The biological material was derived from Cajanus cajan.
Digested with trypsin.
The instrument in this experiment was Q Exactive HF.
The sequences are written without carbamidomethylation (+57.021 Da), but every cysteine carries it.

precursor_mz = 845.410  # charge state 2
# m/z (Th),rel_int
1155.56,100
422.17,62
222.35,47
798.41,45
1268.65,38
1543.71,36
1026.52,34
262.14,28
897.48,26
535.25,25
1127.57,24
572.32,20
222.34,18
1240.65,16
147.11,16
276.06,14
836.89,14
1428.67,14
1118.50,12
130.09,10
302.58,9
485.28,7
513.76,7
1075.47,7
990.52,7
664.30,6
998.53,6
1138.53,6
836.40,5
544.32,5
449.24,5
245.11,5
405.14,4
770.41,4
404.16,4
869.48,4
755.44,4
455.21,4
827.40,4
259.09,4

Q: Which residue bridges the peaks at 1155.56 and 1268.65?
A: Peak-to-peak difference 113.09; matches leucine or isoleucine (L/I), residue mass 113.08.

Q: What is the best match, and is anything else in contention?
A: RGGLTSPEVEEICDK - 99%

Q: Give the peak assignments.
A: 147.11 (y1), 262.14 (y2), 422.17 (y3), 535.25 (y4), 664.30 (y5), 1118.50 (y9), 485.28 (b5), 572.32 (b6), 798.41 (b8), 897.48 (b9), 449.24 (b9++), 1026.52 (b10), 513.76 (b10++), 1155.56 (b11), 1268.65 (b12), 1428.67 (b13), 1543.71 (b14), 130.09 (y1-NH3), 245.11 (y2-NH3), 404.16 (y3-H2O), 405.14 (y3-NH3), 1138.53 (b11-NH3), 544.32 (a6), 770.41 (a8), 869.48 (a9), 998.53 (a10), 1127.57 (a11), 1240.65 (a12), 836.40 (prec-H2O++), 836.89 (prec-NH3++), 259.09 (internal EE), 276.06 (internal CD), 455.21 (internal PEVE)

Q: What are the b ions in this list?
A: b5, b6, b8, b9, b10, b11, b12, b13 and b14.